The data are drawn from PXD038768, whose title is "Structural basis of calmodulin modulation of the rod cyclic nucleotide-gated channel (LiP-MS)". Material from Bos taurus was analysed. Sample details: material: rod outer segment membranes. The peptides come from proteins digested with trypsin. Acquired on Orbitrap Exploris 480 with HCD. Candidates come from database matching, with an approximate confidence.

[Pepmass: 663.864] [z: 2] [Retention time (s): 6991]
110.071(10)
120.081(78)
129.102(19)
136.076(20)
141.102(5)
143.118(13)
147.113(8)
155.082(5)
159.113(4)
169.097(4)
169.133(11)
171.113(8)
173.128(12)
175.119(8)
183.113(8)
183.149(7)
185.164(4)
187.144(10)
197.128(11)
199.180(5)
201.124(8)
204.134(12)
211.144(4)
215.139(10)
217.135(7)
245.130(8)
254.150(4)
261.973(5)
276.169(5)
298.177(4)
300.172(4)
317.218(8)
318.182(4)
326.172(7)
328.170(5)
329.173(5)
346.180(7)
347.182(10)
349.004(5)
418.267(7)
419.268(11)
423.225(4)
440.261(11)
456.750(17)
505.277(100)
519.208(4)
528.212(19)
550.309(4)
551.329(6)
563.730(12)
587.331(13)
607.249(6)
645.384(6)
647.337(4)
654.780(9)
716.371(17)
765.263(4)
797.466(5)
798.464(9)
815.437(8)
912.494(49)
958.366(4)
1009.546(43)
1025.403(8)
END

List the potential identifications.
GLFPPVEFPAPR
Confidence in the match: almost certain

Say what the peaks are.
F immonium: 120.08
int(PA-CO): 141.10
a2+: 143.12
int(PA): 169.10
int(PV-CO): 169.13
b2+: 171.11
y1+: 175.12
int(PV): 197.13
int(FP-CO): 217.14
int(FP): 245.13
b3-H2O+: 300.17
b3+: 318.18
int(PVE): 326.17
int(PPVE): 423.23
y4+: 440.26
y8++: 456.75
y9++: 505.28
y5+: 587.33
y6+: 716.37
y7+: 815.44
y8+: 912.49
y9+: 1009.55

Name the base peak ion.
For m/z 505.277, the assignment is y9++: the last 9 residues (PPVEFPAPR), charge 2+.

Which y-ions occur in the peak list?
y1, y4, y5, y6, y7, y8 and y9.

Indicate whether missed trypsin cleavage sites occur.
Zero.

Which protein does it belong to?
Fatty acid synthase (FASN, Q71SP7), residues 814 to 825.